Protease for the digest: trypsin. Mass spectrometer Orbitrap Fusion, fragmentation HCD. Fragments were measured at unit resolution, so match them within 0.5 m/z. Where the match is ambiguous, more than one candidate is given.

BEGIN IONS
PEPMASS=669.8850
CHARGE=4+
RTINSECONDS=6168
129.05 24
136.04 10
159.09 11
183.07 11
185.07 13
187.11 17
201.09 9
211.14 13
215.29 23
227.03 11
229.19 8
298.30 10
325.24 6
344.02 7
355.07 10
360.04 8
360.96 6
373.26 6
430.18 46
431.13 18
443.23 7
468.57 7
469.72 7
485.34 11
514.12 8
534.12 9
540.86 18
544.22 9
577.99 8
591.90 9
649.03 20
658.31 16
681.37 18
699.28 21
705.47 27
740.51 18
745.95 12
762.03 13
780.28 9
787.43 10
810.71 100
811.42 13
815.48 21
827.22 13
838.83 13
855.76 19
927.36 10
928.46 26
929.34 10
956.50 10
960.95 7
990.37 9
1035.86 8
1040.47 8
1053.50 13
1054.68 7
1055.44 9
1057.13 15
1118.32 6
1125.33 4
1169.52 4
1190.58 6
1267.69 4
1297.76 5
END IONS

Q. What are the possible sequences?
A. {"LTEVKDELEPLLQLVEKGVIPTGR": "firm"}

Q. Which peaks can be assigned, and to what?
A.
* 187.11 = a2
* 344.02 = b3
* 430.18 = y4
* 431.13 = y4 M+1
* 443.23 = b4
* 540.86 = y15+++
* 649.03 = y12++
* 681.37 = y7-H2O
* 699.28 = y7
* 705.47 = y13++
* 762.03 = y14++
* 810.71 = y15++
* 811.42 = b14++
* 815.48 = b7
* 827.22 = y8
* 928.46 = b8
* 929.34 = b8 M+1
* 956.50 = y9
* 1040.47 = b9-NH3
* 1053.50 = y19++
* 1055.44 = y10
* 1267.69 = b11

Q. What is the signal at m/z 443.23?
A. That peak, m/z 443.23, is b4: the first 4 residues (LTEV), charge 1+.